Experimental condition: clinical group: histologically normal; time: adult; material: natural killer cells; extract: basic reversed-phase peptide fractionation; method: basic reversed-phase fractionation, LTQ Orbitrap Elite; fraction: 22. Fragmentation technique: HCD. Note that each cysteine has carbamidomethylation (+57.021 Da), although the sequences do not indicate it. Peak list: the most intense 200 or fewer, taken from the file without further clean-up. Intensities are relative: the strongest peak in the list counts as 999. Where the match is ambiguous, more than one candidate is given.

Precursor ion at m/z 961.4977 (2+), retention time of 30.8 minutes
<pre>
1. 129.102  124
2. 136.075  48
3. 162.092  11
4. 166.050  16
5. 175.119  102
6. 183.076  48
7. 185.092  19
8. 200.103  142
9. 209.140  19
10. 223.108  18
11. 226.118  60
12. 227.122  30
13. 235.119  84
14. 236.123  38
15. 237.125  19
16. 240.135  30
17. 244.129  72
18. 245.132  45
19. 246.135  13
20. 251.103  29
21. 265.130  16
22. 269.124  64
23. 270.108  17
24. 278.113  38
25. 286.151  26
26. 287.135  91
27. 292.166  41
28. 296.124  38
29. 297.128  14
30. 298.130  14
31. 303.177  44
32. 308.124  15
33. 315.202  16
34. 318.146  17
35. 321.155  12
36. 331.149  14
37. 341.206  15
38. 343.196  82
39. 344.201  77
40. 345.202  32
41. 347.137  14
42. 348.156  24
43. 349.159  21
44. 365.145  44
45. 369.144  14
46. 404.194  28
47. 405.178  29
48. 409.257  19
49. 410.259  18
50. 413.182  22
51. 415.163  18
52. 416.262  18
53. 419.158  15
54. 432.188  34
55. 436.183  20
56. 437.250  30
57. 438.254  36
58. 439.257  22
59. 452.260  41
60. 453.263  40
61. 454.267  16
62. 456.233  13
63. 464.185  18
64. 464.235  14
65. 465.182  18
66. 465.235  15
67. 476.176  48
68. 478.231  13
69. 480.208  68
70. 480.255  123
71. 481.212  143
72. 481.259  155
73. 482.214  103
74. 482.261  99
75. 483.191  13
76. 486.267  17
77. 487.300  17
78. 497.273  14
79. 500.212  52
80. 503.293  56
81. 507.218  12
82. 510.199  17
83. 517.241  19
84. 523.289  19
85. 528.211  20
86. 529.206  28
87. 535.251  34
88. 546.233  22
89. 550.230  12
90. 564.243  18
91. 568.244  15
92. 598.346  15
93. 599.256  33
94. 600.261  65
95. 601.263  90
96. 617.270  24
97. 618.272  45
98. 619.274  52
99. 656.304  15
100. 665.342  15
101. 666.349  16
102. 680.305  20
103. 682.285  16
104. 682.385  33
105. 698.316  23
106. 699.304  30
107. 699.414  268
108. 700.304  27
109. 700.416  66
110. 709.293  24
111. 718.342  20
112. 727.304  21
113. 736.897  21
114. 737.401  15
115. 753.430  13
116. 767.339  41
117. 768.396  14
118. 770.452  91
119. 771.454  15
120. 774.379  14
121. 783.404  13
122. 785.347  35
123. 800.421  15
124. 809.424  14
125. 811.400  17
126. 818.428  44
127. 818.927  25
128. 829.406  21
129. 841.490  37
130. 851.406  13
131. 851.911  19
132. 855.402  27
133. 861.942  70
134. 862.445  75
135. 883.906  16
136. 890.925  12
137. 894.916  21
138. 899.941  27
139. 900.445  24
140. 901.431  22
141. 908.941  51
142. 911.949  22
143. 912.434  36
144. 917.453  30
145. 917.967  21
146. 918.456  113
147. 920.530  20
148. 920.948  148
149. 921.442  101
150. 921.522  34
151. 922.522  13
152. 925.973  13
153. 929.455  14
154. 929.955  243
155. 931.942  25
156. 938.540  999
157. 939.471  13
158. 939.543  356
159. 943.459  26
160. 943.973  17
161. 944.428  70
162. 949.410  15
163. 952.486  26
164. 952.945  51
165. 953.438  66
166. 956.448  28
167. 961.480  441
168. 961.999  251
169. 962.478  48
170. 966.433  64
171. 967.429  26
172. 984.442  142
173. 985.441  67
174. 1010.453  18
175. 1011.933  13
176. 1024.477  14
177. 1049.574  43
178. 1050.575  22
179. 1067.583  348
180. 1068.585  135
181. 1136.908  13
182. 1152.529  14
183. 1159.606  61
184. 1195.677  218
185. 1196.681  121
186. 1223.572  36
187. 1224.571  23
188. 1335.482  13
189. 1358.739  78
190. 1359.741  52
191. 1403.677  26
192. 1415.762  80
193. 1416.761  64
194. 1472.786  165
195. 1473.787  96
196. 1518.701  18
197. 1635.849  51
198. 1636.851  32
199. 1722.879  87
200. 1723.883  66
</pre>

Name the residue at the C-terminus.
R, arginine.

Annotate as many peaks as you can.
  175.12 y1 +R
  303.18 y2 +Q
  416.26 y3 +I
  503.29 y4 +S
  699.41 y6 +PV
  770.45 y7 +A
  841.49 y8 +A
  938.54 y9 +P
  1067.58 y10 +E
  1195.68 y11 +K
  598.35 y11^2
  1358.74 y12 +Y
  1415.76 y13 +G
  1472.79 y14 +G
  736.90 y14^2
  1635.85 y15 +Y
  818.43 y15^2
  1722.88 y16 +S
  861.94 y16^2
  925.97 y17^2 +Q
  200.10 b2 +AQ
  287.14 b3 +S
  507.22 b5 +YG
  564.24 b6 +G
  727.30 b7 +Y
  855.40 b8 +K
  984.44 b9 +E
  1152.53 b11 +PA
  1223.57 b12 +A
  286.15 y2-NH3
  486.27 y4-NH3
  682.39 y6-NH3
  753.43 y7-NH3
  920.53 y9-H2O
  921.52 y9-NH3
  1049.57 y10-H2O
  809.42 y15-H2O^2
  917.45 y17-NH3^2
  183.08 b2-NH3
  269.12 b3-H2O
  270.11 b3-NH3
  432.19 b4-H2O
  546.23 b6-H2O
  709.29 b7-H2O
  966.43 b9-H2O
  699.30 a7
  956.45 a9
  952.49 parent-H2O^2
  223.11 int. SY-CO
  240.14 int. PAA
  251.10 int. SY
  278.11 int. YGG
  292.17 int. YK
  308.12 int. SYG
  365.15 int. SYGG
  436.18 int. QSYG
  478.23 int. GYKE
  523.29 int. PAAPVS
  136.08 immonium Y
  700.30 a7 M+1
  700.42 y6 M+1
  737.40 y14^2 M+1
  771.45 y7 M+1
  818.93 y15^2 M+1
  862.45 y16^2 M+1
  922.52 y9-NH3 M+1
  939.54 y9 M+1
  967.43 b9-H2O M+1
  985.44 b9 M+1
  1050.58 y10-H2O M+1
  1068.59 y10 M+1
  1196.68 y11 M+1
  1224.57 b12 M+1
  1359.74 y12 M+1
  1416.76 y13 M+1
  1473.79 y14 M+1
  1636.85 y15 M+1
  1723.88 y16 M+1

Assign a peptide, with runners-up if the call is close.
{"AQSYGGYKEPAAPVSIQR": "99%"}

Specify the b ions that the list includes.
b2, b3, b5, b6, b7, b8, b9, b11 and b12.

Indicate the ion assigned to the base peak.
m/z 938.540 = y9; the last 9 residues (PAAPVSIQR), charge 1+.

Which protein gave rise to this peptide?
LIM and SH3 domain protein 1 (LASP1, Q14847), residues 180 to 197.

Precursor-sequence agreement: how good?
m/z (calc) = 961.4920; error = +6.0 ppm.